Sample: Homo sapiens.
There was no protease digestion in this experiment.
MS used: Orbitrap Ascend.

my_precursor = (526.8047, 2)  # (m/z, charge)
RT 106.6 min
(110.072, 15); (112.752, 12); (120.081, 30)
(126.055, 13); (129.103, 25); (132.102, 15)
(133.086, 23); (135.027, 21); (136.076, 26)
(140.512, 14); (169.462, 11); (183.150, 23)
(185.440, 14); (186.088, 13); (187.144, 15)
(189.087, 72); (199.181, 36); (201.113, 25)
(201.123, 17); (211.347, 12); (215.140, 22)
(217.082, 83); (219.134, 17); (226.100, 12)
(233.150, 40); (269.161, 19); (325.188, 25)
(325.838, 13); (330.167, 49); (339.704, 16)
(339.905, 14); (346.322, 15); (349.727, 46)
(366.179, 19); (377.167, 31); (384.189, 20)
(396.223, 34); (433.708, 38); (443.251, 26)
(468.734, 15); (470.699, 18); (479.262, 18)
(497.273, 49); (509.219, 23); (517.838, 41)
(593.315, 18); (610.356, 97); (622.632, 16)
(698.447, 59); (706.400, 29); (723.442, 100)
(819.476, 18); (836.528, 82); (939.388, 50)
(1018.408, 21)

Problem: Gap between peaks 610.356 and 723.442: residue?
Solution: The residue matching the gap of 113.086 is leucine or isoleucine (L/I), residue mass 113.084.

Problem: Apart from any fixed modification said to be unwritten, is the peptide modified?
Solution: None.

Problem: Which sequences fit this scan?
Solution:
* SELLILDHI 0.99

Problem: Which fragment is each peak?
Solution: imm(H) 110.072, y1 132.102, a2 189.087, b2 217.082, y2 269.161, b3 330.167, y3-H2O 366.179, y3 384.189, b4 443.251, y4-H2O 479.262, y4 497.273, y5 610.356, y6 723.442, y7 836.528

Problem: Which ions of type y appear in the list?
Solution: y1, y2, y3, y4, y5, y6 and y7.

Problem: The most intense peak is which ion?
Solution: The ion y6 gives the peak at m/z 723.442; it corresponds to the last 6 residues (LILDHI), charge 1+.

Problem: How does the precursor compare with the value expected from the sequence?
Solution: Calculated m/z: 526.8030; error: +3.3 ppm.